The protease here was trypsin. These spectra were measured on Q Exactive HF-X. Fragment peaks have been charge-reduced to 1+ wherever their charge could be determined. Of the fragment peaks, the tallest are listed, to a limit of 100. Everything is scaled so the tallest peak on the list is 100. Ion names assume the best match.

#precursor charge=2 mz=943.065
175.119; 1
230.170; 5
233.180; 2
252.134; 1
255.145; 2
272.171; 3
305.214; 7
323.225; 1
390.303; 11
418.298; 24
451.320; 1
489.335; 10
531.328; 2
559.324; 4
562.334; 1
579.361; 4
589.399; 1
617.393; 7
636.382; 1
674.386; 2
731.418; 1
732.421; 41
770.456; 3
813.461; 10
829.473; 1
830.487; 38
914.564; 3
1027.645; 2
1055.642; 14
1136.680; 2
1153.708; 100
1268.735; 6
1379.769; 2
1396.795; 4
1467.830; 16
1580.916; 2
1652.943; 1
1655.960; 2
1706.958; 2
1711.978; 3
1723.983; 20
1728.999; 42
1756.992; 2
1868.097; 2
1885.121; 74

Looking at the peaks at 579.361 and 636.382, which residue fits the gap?
The gap equals 57.021 and corresponds to glycine (G), which has a residue mass of 57.021.

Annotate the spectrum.
y1 (175.119), internal-PPG (252.134), y2-NH3 (255.145), y2 (272.171), intact tag (305.214), a1 (390.303), b1 (418.298), b2 (489.335), internal-PPGPPI (559.324), y5-NH3 (562.334), y5 (579.361), a3 (589.399), b3 (617.393), y6 (636.382), b4 (732.421), y8-NH3 (813.461), b5 (829.473), y8 (830.487), a7 (1027.645), b7 (1055.642), y11-NH3 (1136.680), y11 (1153.708), y12 (1268.735), y13-NH3 (1379.769), y13 (1396.795), y14 (1467.830), parent (1885.121)

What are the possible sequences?
(tmtpro)-IAQDPILPPGPPIPR (very strong, 99%)